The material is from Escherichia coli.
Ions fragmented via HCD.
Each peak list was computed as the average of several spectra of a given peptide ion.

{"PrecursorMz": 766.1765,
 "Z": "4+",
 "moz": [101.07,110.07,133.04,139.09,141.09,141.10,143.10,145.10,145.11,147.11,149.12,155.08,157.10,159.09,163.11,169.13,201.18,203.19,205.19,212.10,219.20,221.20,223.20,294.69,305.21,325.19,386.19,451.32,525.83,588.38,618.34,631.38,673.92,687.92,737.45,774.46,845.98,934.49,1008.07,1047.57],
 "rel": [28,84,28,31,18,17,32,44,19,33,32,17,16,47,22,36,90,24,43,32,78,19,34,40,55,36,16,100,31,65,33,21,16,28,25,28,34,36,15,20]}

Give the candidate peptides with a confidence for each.
(itraq8)-PTDK(itraq8)PNLVC(cam)GPVQIC(cam)WHK(itraq8), very high, 99%

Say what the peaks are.
imm(Q) 101.07
imm(H) 110.07
imm(C(cam)) 133.04
internal GP 155.08
imm(W) 159.09
internal PN 212.10
y_2^2 294.69
intact tag 305.21
internal PNL 325.19
y_1 451.32
b_4^2 525.83
y_2 588.38
b_3 618.34
b_6^2 631.38
b_7^2 687.92
b_8^2 737.45
y_3 774.46
b_10^2 845.98
y_4 934.49
b_13^2 1008.07
y_5 1047.57

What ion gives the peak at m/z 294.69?
m/z 294.69 is y_2^2: the last 2 residues (HK), charge 2+.

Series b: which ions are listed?
b3, b4, b6, b7, b8, b10 and b13.

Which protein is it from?
Glutamate decarboxylase alpha (gadA, P69908), residues 151 to 168; the same sequence is also encoded elsewhere (other genes: 1).

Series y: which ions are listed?
y1, y2, y3, y4 and y5.